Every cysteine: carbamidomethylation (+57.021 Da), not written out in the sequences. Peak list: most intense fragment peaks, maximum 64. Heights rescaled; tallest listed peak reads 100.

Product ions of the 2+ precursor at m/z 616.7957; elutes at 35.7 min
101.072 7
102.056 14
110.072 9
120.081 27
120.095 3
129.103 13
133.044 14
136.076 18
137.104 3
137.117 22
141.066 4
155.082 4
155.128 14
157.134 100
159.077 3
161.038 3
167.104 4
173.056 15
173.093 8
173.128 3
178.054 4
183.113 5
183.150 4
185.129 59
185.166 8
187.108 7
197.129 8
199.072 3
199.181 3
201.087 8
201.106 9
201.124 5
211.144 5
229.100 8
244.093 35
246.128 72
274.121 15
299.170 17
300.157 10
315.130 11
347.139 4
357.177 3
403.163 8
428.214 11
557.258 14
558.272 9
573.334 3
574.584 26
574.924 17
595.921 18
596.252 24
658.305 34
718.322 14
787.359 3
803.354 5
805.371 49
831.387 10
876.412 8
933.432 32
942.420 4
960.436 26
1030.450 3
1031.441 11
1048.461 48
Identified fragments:
299.17,y2 +NR[+10.0083]
557.26,y4 +EE
658.31,y5 +T
876.41,y7 +AF
933.43,y8 +G
185.13,b2 +AL
300.16,b3 +D
357.18,b4 +G
428.21,b5 +A
805.37,b8 +FTE
1048.46,b10 +EN
787.36,b8-H2O
1030.45,b10-H2O
1031.44,b10-NH3
157.13,a2
173.06,DG internal
244.09,EN internal
102.06,imm(E)
120.08,imm(F)
Proposed peptide: ALDGAFTEENR[+10.0083], high, 99%
Mods: a heavy SILAC label on R11
Calculated mass: 1231.5708 Da
Error: +4.9 ppm
Matched intensity: 51%
Bonds covered: 9 of 10
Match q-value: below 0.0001
Source protein: Talin-1 (TLN1, Q9Y490)
Position in protein: 1545-1555

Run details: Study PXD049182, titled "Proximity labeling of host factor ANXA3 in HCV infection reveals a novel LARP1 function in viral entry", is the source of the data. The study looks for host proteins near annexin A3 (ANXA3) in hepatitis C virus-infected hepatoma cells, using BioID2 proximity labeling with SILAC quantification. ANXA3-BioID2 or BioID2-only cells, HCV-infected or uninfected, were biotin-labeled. Recorded for this sample: organism: Homo sapiens; hepatitis C virus; strain: Huh7.5; material: cell lysate streptavidin pull-down; extract: biotinylated proteins, streptavidin enrichment, in-gel trypsin digest. The peptides result from digestion with trypsin. Setup: Q Exactive, HCD.